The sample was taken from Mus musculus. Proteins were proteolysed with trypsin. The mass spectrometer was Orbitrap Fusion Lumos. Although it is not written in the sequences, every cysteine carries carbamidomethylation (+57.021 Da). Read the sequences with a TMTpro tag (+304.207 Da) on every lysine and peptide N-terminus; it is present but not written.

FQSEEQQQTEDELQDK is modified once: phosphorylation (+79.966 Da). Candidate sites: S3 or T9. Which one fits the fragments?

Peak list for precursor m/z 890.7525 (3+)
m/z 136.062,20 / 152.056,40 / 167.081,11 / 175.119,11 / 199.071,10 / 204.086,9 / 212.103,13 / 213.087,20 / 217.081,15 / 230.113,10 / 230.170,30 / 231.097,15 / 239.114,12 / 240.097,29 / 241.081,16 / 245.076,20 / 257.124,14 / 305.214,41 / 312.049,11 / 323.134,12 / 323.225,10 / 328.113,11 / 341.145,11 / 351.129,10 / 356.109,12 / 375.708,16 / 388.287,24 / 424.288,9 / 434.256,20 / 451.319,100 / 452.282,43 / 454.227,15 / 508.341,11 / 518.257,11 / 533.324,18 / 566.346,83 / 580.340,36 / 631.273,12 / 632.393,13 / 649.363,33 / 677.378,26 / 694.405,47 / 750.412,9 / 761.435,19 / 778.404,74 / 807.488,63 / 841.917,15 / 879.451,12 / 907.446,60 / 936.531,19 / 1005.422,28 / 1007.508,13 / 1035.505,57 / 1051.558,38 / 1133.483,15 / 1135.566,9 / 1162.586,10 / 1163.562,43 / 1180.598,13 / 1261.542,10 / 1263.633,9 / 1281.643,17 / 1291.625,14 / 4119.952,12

The modified site is S3, giving FQS[Phospho]EEQQQTEDELQDK. Compatible with b5 at 1005.422, b6 at 1133.483 and y8 at 1281.643: S3. Not compatible: T9.

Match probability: 0.99
Peaks accounted for: 212.103 is int QT-H2O | 213.087 is int TE-H2O | 217.081 is int ED-CO | 230.113 is int QT | 231.097 is int TE | 245.076 is int ED | 257.124 is int QQ | 305.214 is whole tag | 424.288 is a1 | 451.319 is y1 | 452.282 is b1 | 566.346 is y2 | 580.340 is b2 | 649.363 is b3-H3PO4 | 677.378 is y3-NH3 | 694.405 is y3 | 778.404 is b4-H3PO4 | 807.488 is y4 | 907.446 is b5-H3PO4 | 936.531 is y5 | 1005.422 is b5 | 1035.505 is b6-H3PO4 | 1051.558 is y6 | 1133.483 is b6 | 1162.586 is y7-H2O | 1163.562 is b7-H3PO4 | 1180.598 is y7 | 1261.542 is b7 | 1263.633 is y8-H2O | 1281.643 is y8 | 1291.625 is b8-H3PO4